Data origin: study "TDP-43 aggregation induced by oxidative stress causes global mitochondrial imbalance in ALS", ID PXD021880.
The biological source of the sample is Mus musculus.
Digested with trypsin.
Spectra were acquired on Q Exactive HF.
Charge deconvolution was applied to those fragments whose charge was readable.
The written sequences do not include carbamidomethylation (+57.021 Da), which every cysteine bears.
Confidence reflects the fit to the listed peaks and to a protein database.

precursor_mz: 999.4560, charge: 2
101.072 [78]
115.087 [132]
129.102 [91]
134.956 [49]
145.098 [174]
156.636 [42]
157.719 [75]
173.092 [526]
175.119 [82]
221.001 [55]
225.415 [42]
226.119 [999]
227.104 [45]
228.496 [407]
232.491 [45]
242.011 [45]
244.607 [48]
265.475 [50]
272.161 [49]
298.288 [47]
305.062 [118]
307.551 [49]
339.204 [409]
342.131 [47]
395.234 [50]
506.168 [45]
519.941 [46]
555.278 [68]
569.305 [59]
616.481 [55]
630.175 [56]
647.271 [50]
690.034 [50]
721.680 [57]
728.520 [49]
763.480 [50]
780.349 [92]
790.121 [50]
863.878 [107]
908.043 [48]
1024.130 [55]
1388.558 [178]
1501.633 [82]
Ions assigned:
175.119 y1 +R
780.349 y7
1388.558 y13
1501.633 y14 +L
863.878 y16²⁺ +PQ
173.092 b2 +TA
272.161 b3 +V
145.098 a2
339.204 internal-PQL
555.278 internal-PQLSE
101.072 immonium Q
Assignment: TAVPQLSEGDGYSSENTSR
Chance of being right: 90%
Mods: none; Molecular formula: C81H128N24O35; Theoretical neutral mass: 1996.8974 Da; Explained intensity: 37%; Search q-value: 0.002; From protein: Histone-lysine N-methyltransferase SETD2 (Setd2, E9Q5F9); Organism: Mus musculus; Neutral mass: 1996.897 Da; Residues whose order the peaks leave open: T1-A2, P4-Q5, S7-Y12, S13-S18